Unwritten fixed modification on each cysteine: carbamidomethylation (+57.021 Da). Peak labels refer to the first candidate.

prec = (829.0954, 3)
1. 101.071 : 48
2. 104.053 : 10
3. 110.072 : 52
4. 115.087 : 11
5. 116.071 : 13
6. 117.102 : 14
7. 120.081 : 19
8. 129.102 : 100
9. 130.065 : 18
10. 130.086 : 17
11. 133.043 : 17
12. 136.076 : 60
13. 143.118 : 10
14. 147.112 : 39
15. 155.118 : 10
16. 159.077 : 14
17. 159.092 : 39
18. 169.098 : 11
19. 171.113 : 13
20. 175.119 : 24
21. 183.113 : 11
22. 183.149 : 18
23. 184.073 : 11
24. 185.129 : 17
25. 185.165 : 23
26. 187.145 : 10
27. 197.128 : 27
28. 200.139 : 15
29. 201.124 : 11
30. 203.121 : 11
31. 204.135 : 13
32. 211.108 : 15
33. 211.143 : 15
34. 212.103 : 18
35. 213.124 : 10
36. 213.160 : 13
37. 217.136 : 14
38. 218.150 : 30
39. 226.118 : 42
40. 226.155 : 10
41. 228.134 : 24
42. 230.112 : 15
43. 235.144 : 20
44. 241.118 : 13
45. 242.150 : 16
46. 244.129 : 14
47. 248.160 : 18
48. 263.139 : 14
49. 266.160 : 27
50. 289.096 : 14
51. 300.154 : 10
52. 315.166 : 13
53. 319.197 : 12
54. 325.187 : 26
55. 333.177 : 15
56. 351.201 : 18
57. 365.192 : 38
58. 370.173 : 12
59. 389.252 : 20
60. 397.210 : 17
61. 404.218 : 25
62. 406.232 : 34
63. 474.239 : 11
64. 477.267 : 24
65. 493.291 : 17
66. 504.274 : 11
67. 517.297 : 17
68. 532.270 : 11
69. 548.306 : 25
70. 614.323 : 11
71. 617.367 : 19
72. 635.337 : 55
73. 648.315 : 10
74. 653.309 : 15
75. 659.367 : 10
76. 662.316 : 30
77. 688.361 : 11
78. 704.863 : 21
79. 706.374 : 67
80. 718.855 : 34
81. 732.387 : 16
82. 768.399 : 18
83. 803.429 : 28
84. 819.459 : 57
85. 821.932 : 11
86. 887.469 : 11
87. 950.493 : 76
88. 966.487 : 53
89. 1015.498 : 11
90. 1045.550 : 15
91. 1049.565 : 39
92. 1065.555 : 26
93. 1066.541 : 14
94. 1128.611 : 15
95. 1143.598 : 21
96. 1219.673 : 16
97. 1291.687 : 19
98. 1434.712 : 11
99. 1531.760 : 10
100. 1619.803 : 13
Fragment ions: 147.112 [y1]; 248.160 [y2]; 319.197 [y3]; 406.232 [y4]; 477.267 [y5]; 548.306 [y6]; 635.337 [y7]; 706.374 [y8]; 819.459 [y9]; 950.493 [y10]; 1049.565 [y11]; 1219.673 [y13]; 228.134 [b2]; 365.192 [b3]; 493.291 [b4]; 662.316 [b12++]; 718.855 [b13++]; 768.399 [b14++]; 129.102 [y1-H2O]; 130.086 [y1-NH3]; 116.071 [y2-NH3++]; 688.361 [y8-H2O]; 211.108 [b2-NH3]; 653.309 [b12-H2O++]; 200.139 [a2]; 212.103 [ASA-H2O internal]; 230.112 [ASA internal]; 242.150 [AGL internal]; 289.096 [CAG internal]; 101.071 [immonium Q]; 104.053 [immonium M]; 110.072 [immonium H]; 133.043 [immonium C(cam)]; 159.092 [immonium W]
Hits:
1. VQHKPTWGTCAGLVMLASAASATK: 0.99
Modified residues: only the fixed ones; Chemical formula: C108H177N31O32S2; Calculated mass: 2484.2617 Da; Cleavages seen: 16 of 23; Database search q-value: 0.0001; Organism: Neurospora crassa; Order not shown by the fragments: V1-Q2, P5-A11

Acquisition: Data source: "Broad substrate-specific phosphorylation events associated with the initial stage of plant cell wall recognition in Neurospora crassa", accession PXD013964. Organism: Neurospora crassa. The digestion used trypsin. The experiment used Q Exactive as its mass spectrometer.